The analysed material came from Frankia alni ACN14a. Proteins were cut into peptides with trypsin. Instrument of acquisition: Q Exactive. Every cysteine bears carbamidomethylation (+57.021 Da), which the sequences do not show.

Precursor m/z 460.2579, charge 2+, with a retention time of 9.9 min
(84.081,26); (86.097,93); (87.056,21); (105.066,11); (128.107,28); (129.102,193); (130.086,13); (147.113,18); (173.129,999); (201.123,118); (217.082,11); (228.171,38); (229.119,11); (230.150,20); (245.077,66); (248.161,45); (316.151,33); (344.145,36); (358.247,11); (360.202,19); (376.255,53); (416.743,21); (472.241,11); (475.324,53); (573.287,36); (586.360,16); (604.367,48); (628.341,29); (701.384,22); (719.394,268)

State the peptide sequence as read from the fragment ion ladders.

Precursor neutral mass is 918.501 Da (m/z 460.2579, charge state 2+).

We read the y series from the C-terminus, starting from water plus a proton (19.018):
y1 147.113: +128.095 = K
y2 248.161: +101.048 = T
y3 376.255: +128.094 = K
y4 475.324: +99.069 = V
y5 604.367: +129.043 = E
y6 719.394: +115.027 = D
Mass difference, last y ion to MH+: 200.11 = a gap (could be L/I + S, or T + V, in either order)

b ions: N-terminus first, starting mass one proton (1.007):
b2 201.123: +200.116 = a gap (could be L/I + S, or T + V, in either order)
b3 316.151: +115.028 = D

Combined: [200.116 Da]DEVKTK. These steps give only the mass of each gap.

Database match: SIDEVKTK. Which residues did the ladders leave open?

SI weighs 200.116, for the gap of 200.116.
Calculated mass 918.502 Da; observed 918.501 Da.

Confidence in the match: near certain
Fragment matches:
mz,ion
84.081,imm. K-17
86.097,imm. L/I
129.102,y1-18
130.086,y1-17
147.113,y1
173.129,a2
201.123,b2
217.082,internal-DE-28
228.171,internal-VK
229.119,internal-ID
230.150,y2-18
245.077,internal-DE
248.161,y2
316.151,b3
344.145,internal-DEV
358.247,y3-18
360.202,y6^2
376.255,y3
416.743,y7^2
472.241,internal-DEVK
475.324,y4
586.360,y5-18
604.367,y5
701.384,y6-18
719.394,y6